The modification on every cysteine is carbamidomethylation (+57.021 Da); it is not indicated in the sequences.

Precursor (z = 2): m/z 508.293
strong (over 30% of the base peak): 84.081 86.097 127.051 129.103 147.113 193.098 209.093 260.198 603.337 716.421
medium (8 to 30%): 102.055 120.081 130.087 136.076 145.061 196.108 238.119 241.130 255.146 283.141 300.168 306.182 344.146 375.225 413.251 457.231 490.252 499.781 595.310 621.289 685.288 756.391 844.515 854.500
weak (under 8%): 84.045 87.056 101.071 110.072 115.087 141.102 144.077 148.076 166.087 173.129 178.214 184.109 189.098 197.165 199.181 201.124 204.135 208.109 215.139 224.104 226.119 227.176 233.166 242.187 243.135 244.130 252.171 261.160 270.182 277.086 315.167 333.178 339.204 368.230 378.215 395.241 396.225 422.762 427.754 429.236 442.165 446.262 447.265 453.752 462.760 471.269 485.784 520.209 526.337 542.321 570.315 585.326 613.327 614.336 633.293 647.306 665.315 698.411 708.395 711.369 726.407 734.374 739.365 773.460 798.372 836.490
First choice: [Acetyl]-TRIN[Deamidated]LN[Deamidated]LK
How sure: very likely, 85%
Lower-ranked matches: [Acetyl]-TRILN[Deamidated]N[Deamidated]LK - long shot, 15%
Formula: C44H78N12O15
Theoretical neutral mass: 1014.5710 Da
Measured neutral mass: 1014.571 Da
Stretches of unproven order: T1-R2, N4-L5
What each peak is (first sequence): y1-H2O 129.103; y6 716.421; y2 260.198; immonium L/I 86.097; y1 147.113; y5 603.337; immonium K-NH3 84.081; b2-NH3 283.141; y1-NH3 130.087; internal IN[Deamidated]LN[Deamidated] 457.231; b2 300.168; y3 375.225; internal N[Deamidated]LN[Deamidated] 344.146; b3 413.251; b6 756.391; precursor-NH3++ 499.781; y2-H2O 242.187; b6-NH3 739.365; b3-H2O 395.241; b3-NH3 396.225

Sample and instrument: The sample originates from Borreliella burgdorferi. Sample details: run type: fraction series; strain: B31-5A4; extract: total proteome, high pH reversed-phase fractionation; fraction: fraction 11.